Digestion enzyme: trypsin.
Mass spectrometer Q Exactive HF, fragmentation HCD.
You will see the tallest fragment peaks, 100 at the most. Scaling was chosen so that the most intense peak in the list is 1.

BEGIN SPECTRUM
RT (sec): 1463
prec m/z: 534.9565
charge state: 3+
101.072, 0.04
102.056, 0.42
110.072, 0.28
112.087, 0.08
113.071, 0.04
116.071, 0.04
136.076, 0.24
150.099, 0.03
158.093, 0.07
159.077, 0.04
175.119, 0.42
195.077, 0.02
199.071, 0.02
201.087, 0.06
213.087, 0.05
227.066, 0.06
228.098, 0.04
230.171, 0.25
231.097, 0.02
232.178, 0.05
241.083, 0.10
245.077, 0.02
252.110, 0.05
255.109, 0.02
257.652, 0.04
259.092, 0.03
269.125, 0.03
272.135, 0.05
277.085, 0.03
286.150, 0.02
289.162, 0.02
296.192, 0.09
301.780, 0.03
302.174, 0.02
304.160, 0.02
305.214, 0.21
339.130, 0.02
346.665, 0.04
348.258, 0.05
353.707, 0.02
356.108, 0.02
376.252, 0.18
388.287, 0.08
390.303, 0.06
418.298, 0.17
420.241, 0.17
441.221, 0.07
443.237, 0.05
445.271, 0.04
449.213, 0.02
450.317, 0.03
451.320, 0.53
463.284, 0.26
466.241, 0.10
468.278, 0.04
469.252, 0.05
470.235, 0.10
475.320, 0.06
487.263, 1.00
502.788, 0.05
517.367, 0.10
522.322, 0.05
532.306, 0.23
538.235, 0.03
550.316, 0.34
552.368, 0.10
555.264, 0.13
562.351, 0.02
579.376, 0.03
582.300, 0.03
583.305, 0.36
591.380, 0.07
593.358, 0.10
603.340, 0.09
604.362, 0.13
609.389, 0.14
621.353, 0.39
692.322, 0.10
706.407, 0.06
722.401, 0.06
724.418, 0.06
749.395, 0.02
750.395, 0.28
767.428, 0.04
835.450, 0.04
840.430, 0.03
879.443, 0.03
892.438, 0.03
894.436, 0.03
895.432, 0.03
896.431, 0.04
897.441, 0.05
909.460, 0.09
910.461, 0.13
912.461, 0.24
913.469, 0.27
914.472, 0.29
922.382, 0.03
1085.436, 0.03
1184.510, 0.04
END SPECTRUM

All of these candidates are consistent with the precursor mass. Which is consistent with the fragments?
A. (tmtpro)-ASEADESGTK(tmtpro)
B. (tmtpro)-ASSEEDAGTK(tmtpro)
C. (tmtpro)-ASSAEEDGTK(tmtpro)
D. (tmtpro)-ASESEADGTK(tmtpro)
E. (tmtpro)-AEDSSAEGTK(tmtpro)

C, (tmtpro)-ASSAEEDGTK(tmtpro).

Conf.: firm
Fragment matches: imm(E) = 102.06, y3-H2O^2+ = 296.19, whole tag = 305.21, a1 = 348.26, y4-H2O^2+ = 353.71, b1 = 376.25, b2-H2O = 445.27, y1 = 451.32, b2 = 463.28, a3 = 522.32, b3-H2O = 532.31, b3 = 550.32, y2 = 552.37, y3-H2O = 591.38, a4 = 593.36, b4-H2O = 603.34, y3 = 609.39, b4 = 621.35, y4-H2O = 706.41, a5 = 722.40, y4 = 724.42, b5 = 750.40, y5-H2O = 835.45, b6 = 879.44
Further peaks fit a co-eluting peptide: (tmtpro)-IVYDDHNHER [z=3] - y1 = 175.12, y2 = 304.16, y3 = 441.22, b2 = 517.37, y4 = 555.26, y5 = 692.32, y7 = 922.38, y8 = 1085.44, y9 = 1184.51